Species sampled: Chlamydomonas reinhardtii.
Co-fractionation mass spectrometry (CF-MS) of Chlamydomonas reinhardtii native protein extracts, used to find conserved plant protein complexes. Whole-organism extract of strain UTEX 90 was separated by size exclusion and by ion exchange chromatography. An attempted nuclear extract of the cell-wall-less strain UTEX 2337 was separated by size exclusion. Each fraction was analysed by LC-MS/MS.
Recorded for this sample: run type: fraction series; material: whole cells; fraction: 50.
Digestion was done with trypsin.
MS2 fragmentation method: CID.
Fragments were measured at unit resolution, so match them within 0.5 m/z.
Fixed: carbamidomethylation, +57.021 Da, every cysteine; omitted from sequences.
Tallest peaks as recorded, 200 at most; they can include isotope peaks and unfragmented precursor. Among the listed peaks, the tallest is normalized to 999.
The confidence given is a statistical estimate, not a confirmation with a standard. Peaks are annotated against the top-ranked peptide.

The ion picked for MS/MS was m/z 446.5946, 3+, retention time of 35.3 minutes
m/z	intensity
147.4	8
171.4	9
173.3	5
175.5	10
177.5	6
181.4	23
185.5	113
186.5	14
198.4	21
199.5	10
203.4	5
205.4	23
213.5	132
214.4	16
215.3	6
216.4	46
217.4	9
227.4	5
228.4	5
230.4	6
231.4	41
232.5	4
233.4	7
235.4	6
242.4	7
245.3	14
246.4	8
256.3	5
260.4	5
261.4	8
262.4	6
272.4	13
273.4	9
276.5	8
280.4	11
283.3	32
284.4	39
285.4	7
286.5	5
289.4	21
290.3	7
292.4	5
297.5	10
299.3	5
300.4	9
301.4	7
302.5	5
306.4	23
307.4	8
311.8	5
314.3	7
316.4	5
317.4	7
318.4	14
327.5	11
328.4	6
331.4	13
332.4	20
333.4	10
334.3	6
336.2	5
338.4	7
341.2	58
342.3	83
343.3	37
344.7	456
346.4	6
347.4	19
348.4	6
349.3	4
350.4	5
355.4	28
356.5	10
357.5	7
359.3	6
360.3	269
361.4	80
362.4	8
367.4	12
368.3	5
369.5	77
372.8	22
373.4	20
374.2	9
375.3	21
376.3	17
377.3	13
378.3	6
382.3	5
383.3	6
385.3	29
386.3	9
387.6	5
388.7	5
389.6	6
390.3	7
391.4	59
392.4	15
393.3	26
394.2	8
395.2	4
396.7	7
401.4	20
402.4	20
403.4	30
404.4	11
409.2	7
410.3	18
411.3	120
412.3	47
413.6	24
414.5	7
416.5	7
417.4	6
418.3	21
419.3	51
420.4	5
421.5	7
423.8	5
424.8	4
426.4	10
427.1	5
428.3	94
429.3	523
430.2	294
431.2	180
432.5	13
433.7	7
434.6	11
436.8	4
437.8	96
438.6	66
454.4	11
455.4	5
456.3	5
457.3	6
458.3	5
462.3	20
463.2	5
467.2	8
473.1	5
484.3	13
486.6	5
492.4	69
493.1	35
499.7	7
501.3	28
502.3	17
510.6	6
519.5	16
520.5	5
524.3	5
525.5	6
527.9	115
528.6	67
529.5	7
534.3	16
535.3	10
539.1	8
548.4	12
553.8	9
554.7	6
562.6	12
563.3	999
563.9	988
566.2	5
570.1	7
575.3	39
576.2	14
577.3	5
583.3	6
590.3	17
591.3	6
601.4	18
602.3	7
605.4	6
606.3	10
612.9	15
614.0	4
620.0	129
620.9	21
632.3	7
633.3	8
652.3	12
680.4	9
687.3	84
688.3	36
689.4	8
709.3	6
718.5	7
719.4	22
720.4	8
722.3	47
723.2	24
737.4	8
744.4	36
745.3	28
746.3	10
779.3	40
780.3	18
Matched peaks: 375.3 is y3, 492.4 is y9++, 527.9 is y10++, 563.3 is y11++, 620.0 is y12++, 428.3 is y4-H2O, 429.3 is y4-NH3, 360.3 is y7-H2O++, 437.8 is b9-H2O++
Match: VLAAVFGPHAVTR
Reliability: almost certain
Matched intensity: 31%; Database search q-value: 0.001; Species: Chlamydomonas reinhardtii; Precursor neutral mass: 1336.762 Da; Residues whose order the peaks leave open: V5-A10, V11-R13